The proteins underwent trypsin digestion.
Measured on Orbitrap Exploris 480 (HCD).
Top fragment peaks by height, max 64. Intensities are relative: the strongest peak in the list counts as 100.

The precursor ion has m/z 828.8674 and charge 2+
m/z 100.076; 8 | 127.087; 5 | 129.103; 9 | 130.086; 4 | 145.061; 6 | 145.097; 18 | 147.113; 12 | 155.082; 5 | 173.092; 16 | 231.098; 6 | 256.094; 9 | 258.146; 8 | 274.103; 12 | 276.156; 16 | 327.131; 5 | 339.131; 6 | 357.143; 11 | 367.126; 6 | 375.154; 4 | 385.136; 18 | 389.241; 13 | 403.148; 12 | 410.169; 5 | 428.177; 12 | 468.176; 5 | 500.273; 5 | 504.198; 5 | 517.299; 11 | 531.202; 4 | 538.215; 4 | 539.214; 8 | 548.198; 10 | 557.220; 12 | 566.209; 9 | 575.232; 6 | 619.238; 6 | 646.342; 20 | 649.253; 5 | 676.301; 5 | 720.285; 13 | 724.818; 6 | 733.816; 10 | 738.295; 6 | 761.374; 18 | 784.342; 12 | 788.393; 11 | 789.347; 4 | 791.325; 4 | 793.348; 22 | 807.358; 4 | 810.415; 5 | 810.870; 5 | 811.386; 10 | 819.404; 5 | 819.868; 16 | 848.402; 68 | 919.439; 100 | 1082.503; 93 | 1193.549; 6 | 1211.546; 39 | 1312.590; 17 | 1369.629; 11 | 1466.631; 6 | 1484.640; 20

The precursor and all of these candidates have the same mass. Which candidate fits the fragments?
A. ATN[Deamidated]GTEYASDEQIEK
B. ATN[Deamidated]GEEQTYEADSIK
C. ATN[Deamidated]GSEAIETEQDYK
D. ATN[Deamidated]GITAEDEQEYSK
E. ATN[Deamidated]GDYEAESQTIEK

Best fit: A

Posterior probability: 99%
Peak annotations:
y1	147.113
y2	276.156
y3	389.241
y4	517.299
y5	646.342
y6	761.374
y7	848.402
y8	919.439
y9	1082.503
y10	1211.546
y11	1312.590
y13	1484.640
y14^2	793.348
b2	173.092
b6	575.232
b7	738.295
y1-H2O	129.103
y1-NH3	130.086
y2-H2O	258.146
y4-NH3	500.273
y12-H2O^2	676.301
y13-H2O	1466.631
y13-H2O^2	733.816
y14-H2O^2	784.342
b2-H2O	155.082
b4-H2O	327.131
b5-H2O	428.177
b6-H2O	557.220
b7-H2O	720.285
b8-H2O	791.325
a2	145.097
prec-H2O^2	819.868
int TE	231.098
int TN[Deamidated]G-H2O	256.094
int TN[Deamidated]G	274.103
int TN[Deamidated]GT	375.154
int N[Deamidated]GTE	403.148